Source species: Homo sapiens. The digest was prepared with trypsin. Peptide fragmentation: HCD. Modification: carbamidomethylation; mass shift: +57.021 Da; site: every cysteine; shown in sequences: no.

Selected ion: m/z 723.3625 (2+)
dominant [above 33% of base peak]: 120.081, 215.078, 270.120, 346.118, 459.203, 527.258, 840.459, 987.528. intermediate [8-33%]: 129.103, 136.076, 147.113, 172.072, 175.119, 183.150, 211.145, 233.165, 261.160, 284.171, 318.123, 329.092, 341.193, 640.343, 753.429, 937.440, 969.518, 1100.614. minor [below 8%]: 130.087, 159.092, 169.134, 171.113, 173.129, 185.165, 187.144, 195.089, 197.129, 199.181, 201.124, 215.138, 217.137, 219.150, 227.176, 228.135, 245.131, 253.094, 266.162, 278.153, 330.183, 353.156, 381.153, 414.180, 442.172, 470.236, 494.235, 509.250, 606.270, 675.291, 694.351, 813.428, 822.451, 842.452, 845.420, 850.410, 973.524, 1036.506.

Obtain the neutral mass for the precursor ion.
With 1.00728 as the proton mass, (m/z − 1.00728) × 2 = 1444.710 Da.

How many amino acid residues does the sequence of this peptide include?
Number of residues: 13.

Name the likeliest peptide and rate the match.
(+43.01)-GNMLFSLIGEGHK 99%

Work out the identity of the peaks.
imm(F) = 120.08; y1-H2O = 129.10; y1-NH3 = 130.09; y1 = 147.11; IG internal = 171.11; SL-CO internal = 173.13; GH internal = 195.09; LI-CO internal = 199.18; SL internal = 201.12; b2 = 215.08; ML-CO internal = 217.14; LI internal = 227.18; LF-CO internal = 233.17; ML internal = 245.13; LF internal = 261.16; y2-H2O = 266.16; y2 = 284.17; a3 = 318.12; b3-NH3 = 329.09; y3 = 341.19; b3 = 346.12; GEGH internal = 381.15; b4-NH3 = 442.17; b4 = 459.20; y4 = 470.24; y5-H2O = 509.25; y5 = 527.26; b5 = 606.27; y6 = 640.34; b6-H2O = 675.29; y7 = 753.43; y8-H2O = 822.45; y8 = 840.46; y9-H2O = 969.52; y9 = 987.53; y10 = 1100.61

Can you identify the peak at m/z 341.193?
The ion at m/z 341.193 is y3, corresponding to the last 3 residues (GHK), charge 1+.

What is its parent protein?
NHL repeat-containing protein 2 (NHLRC2, Q8NBF2), residues 172 to 184.

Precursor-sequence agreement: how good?
Error in ppm: -2.0 (calculated m/z 723.3639).

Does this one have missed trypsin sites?
Missed sites: 0.